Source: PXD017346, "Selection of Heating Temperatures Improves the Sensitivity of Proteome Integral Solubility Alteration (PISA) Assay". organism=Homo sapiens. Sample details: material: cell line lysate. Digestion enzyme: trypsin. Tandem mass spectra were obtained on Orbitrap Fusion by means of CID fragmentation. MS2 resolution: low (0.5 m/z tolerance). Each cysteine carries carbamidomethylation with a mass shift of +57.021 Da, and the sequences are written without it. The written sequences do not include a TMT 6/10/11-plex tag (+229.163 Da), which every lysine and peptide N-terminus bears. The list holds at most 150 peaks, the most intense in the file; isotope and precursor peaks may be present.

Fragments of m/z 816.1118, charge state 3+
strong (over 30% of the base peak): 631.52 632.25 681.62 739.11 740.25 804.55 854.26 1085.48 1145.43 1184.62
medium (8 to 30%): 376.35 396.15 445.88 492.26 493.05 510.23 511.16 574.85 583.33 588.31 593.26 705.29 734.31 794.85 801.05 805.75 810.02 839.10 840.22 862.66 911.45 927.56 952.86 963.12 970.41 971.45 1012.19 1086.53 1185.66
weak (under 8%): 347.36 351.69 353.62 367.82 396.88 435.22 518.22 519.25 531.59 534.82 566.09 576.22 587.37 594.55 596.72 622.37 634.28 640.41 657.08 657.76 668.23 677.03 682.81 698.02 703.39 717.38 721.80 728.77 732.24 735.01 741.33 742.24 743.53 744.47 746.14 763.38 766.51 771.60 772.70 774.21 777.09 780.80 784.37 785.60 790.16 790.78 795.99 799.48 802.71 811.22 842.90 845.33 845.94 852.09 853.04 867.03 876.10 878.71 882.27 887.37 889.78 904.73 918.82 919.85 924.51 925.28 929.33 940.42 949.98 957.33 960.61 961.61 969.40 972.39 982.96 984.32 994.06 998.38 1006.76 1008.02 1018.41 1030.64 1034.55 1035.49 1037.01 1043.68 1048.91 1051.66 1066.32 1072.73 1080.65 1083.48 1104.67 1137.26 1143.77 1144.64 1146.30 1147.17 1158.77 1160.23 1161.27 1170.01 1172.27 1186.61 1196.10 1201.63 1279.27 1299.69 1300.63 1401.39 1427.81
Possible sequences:
#1 KFGVEQDVDMVFASFIR | 0.99
Chemical formula: C107[13C]8H178N24[15N]2O30S | Calculated monoisotopic mass: 2445.3132 Da | Precursor mass error: +0.2 ppm | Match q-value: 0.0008 | Species: Homo sapiens | Peptide ends: one end was not made by the enzyme | Order taken from the database: Q6-D7, F15-R17
Matched peaks: 396.15 is b_3++, 435.22 is y_3+, 445.88 is b_4++, 510.23 is b_5++, 587.37 is b_1+, 593.26 is y_5+, 632.25 is b_7++, 681.62 is b_8++, 705.29 is y_12-H2O++, 734.31 is b_2+, 739.11 is b_9++, 804.55 is b_10++, 810.02 is precursor-H2O+++, 854.26 is b_11++, 927.56 is b_12++, 963.12 is b_13++, 970.41 is y_8+, 971.45 is y_8+ iso1, 1085.48 is y_9+, 1086.53 is y_9+ iso1, 1184.62 is y_10+, 1185.66 is y_10+ iso1